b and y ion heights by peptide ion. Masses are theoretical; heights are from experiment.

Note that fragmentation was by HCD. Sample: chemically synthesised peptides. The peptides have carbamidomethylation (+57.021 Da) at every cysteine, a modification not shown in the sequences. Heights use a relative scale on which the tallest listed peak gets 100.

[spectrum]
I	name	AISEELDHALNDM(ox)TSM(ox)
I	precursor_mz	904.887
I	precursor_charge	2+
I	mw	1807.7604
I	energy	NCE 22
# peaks
#1 (166.053,47) y1
#2 (185.128,5) b2
#3 (253.085,100) y2
#4 (272.160,4) b3
#5 (354.133,62) y3
#6 (401.203,3) b4
#7 (501.168,28) y4
#8 (530.246,7) b5
#9 (616.195,53) y5
#10 (643.330,7) b6
#11 (654.807,5) b12 2+
#12 (728.325,11) b13 2+
#13 (730.238,80) y6
#14 (758.357,7) b7
#15 (769.311,7) y13 2+
#16 (778.849,18) b14 2+
#17 (812.827,35) y14 2+
#18 (822.365,23) b15 2+
#19 (843.322,11) y7
#20 (869.369,3) y15 2+
#21 (895.416,17) b8
#22 (914.359,7) y8
#23 (966.453,21) b9
#24 (1051.418,4) y9
#25 (1079.537,99) b10
#26 (1166.445,9) y10
#27 (1193.580,55) b11
#28 (1279.529,8) y11
#29 (1308.607,28) b12
#30 (1408.572,5) y12
#31 (1455.642,40) b13
#32 (1556.690,34) b14
#33 (1624.646,2) y14
#34 (1643.722,10) b15

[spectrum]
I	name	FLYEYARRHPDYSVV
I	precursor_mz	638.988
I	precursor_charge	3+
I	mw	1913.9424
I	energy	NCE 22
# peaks
#1 (118.086,30) y1
#2 (217.155,7) y2
#3 (261.160,12) b2
#4 (550.288,5) b8 2+
#5 (618.817,5) b9 2+
#6 (679.330,6) y6
#7 (681.849,3) y11 2+
#8 (724.857,5) b11 2+
#9 (746.371,7) y12 2+
#10 (806.389,5) b12 2+
#11 (827.902,60) y13 2+
#12 (849.905,53) b13 2+
#13 (884.444,9) y14 2+
#14 (899.439,100) b14 2+

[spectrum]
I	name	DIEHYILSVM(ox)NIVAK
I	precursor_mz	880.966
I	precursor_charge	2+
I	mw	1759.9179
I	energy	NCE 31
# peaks
#1 (147.113,20) y1
#2 (218.150,42) y2
#3 (229.118,13) b2
#4 (317.218,39) y3
#5 (358.161,5) b3
#6 (430.302,6) y4
#7 (486.245,3) b8 2+
#8 (495.220,95) b4
#9 (544.345,10) y5
#10 (609.297,20) b10 2+
#11 (658.283,100) b5
#12 (666.319,13) b11 2+
#13 (691.381,17) y6
#14 (702.389,45) y12 2+
#15 (722.861,16) b12 2+
#16 (766.911,14) y13 2+
#17 (771.367,82) b6
#18 (790.449,13) y7
#19 (877.481,48) y8
#20 (884.451,64) b7
#21 (971.483,16) b8
#22 (990.565,59) y9
#23 (1070.552,9) b9
#24 (1103.649,59) y10
#25 (1217.587,14) b10
#26 (1266.713,46) y11
#27 (1331.630,21) b11
#28 (1403.771,6) y12
#29 (1444.714,11) b12
#30 (1543.782,9) b13

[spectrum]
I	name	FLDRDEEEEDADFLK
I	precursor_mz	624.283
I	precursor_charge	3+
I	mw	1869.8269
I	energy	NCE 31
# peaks
#1 (147.113,78) y1
#2 (260.197,38) y2
#3 (261.160,28) b2
#4 (407.265,22) y3
#5 (593.329,67) y5
#6 (708.356,68) y6
#7 (776.357,37) b6
#8 (805.844,100) y13 2+
#9 (806.326,70) b13 2+
#10 (837.399,45) y7
#11 (862.386,72) y14 2+
#12 (905.400,59) b7
#13 (966.441,24) y8
#14 (1034.443,25) b8